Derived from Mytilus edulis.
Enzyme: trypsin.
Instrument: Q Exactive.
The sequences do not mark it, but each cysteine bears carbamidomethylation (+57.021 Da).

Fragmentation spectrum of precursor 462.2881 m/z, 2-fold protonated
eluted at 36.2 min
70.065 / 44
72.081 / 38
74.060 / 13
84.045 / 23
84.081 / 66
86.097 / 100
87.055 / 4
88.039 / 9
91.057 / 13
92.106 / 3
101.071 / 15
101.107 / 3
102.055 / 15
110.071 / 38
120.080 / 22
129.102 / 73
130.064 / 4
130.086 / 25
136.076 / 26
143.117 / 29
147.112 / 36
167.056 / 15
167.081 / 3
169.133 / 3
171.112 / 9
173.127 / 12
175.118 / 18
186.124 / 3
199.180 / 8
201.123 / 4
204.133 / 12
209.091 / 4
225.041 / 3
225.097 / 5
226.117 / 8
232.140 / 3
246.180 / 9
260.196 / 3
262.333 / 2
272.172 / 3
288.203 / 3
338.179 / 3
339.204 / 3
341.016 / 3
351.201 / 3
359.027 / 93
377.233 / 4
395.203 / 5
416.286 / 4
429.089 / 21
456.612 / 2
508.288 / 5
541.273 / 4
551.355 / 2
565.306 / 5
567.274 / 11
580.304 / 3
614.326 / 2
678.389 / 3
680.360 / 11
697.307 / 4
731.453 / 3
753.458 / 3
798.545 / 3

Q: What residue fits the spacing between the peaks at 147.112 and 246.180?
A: Observed difference: 99.068. Matching residue: valine (V). Residue mass: 99.068.

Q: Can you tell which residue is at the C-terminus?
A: Lysine (K)

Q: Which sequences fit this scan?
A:
1. GLSHIGIVK (firm, 98%)

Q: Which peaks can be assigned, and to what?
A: imm. L/I 86.097, y1-18 129.102, imm. K-17 84.081, imm. V 72.081, imm. H 110.071, y1 147.112, a2 143.117, y1-17 130.086, b2 171.112, y2 246.180, b5 508.288, b4 395.203, b6 565.306, y4 416.286, y7(2+) 377.233, int(LSH) 338.179, b7 678.389, y7 753.458, imm. K 101.107